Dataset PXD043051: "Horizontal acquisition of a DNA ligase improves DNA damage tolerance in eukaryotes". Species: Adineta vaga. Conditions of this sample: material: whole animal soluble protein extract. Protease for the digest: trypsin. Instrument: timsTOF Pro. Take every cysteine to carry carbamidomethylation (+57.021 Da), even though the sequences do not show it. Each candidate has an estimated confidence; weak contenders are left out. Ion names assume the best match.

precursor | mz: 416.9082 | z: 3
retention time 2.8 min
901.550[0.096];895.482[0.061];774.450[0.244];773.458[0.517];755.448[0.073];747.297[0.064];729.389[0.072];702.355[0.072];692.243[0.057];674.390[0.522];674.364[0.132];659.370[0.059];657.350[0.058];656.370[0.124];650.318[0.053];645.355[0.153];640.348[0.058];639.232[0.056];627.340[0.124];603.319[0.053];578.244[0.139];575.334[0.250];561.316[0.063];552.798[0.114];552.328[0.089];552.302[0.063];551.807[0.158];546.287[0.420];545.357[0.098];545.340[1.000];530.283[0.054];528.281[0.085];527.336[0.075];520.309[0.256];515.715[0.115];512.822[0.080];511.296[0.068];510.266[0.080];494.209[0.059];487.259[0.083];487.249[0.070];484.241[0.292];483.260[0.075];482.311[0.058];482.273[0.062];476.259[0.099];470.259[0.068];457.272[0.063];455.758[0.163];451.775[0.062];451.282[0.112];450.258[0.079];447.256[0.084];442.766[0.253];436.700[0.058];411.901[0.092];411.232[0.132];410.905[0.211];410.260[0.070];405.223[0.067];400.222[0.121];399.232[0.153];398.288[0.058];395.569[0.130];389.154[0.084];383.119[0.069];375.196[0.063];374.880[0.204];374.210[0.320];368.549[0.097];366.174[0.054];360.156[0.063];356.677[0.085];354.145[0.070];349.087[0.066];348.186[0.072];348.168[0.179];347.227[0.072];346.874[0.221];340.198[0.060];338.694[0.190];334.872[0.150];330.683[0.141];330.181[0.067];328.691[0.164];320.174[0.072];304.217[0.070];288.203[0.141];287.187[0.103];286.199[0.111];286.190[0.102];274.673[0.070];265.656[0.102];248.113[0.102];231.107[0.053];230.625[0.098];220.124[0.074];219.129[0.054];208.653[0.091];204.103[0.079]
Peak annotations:
- y3^2+ +LRK, 208.653
- y4 +E, 545.340
- y5 +E, 674.390
- y6 +V, 773.458
- y7 +K, 901.550
- y7^2+, 451.282
- y8^3+ +H, 346.874
- b3 +(pyro)-EVH, 348.168
- b4 +K, 476.259
- b5 +V, 575.334
- b9^2+, 551.807
- y2-NH3, 286.190
- y3-H2O, 398.288
- y4-H2O, 527.336
- y5-H2O, 656.370
- y5-NH3, 657.350
- y5-H2O^2+, 328.691
- y6-H2O, 755.448
- y7-NH3^2+, 442.766
- y8-NH3^2+, 511.296
- a3, 320.174
- parent-H2O^3+, 410.905
- parent-NH3^3+, 411.232
- int EELR, 528.281
Matches: {"(pyro)-EVHKVEELRK": "favoured"}
Observed mass: 1247.703 Da